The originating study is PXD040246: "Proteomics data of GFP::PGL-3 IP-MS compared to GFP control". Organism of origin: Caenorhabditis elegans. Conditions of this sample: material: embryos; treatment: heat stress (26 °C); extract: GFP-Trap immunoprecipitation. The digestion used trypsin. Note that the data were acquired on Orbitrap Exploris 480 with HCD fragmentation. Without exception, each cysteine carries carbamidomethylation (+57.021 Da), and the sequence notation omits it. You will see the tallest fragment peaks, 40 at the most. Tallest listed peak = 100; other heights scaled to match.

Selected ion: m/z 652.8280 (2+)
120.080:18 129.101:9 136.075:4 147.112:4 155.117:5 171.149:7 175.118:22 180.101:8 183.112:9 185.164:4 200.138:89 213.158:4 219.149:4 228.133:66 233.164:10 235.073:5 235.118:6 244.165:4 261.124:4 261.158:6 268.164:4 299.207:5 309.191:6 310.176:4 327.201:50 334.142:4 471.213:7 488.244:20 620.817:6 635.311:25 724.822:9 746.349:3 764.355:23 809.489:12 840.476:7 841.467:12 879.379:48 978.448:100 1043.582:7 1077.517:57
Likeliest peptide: NLVVDEFPTDR
Probability correct: 99%
Elemental formula: C57H89N15O20; Share of listed intensity explained: 79%; Cleavages seen: 7 of 10; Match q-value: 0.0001; Protein match: protein kinase C (pkn-1, A0A4V0ILM7); Protein positions: 768-778; Organism: Caenorhabditis elegans; Precursor neutral mass: 1303.641 Da
Assignments:
mz,ion
120.08,Imm-F
175.12,y1
185.16,int LV-CO
200.14,a2
213.16,int LV
228.13,b2
299.21,a3
309.19,b3-H2O
310.18,b3-NH3
327.20,b3
471.21,y4-NH3
488.24,y4
635.31,y5
746.35,y6-H2O
764.36,y6
879.38,y7
978.45,y8
1077.52,y9